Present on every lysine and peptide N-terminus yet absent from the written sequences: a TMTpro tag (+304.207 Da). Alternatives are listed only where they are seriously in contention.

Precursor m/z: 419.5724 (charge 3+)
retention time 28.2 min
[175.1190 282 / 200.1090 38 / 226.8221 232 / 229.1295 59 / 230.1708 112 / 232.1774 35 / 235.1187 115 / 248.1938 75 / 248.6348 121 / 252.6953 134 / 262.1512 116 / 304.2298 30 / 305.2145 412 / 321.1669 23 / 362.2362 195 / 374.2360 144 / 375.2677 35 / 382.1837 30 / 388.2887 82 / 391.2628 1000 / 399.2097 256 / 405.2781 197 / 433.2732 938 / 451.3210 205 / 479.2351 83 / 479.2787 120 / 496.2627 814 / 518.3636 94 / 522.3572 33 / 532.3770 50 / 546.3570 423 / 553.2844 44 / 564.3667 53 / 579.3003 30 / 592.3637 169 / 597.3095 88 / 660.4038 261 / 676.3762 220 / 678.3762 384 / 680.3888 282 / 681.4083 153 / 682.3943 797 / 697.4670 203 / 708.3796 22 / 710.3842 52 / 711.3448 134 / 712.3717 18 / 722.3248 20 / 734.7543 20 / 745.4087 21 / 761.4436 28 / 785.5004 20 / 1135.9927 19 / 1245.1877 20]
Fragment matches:
175.12	y1
262.15	y2
399.21	y3
200.11	y3++
496.26	y4
248.63	y4++
597.31	y5
362.24	b1
433.27	b2
546.36	b3
660.40	b4
761.44	b5
382.18	y3-NH3
479.24	y4-NH3
579.30	y5-H2O
405.28	a2
518.36	a3
235.12	int(PH)
305.21	intact tag
Best candidate: GAINTPHSR
Match probability: 0.99
Theoretical neutral mass: 1255.6958 Da; Precursor mass error: -0.3 ppm; From protein: ATP synthase subunit alpha (atpA, Q6MGM5); Protein positions: 121-129; Taxon: Bdellovibrio bacteriovorus; Precursor neutral mass: 1255.695 Da

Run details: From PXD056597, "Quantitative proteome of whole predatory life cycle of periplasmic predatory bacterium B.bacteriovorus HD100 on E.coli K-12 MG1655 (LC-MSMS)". organism=Bdellovibrio bacteriovorus HD100. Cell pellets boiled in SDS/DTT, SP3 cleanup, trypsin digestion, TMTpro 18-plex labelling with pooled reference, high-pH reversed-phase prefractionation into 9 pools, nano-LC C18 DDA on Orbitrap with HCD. Sample details: strain: HD100 and K-12 MG1655; material: cell pellet; genotype: wild type; medium: Ca/HEPES buffer. Proteins were subjected to digestion with trypsin. These spectra were measured on Orbitrap Fusion Lumos.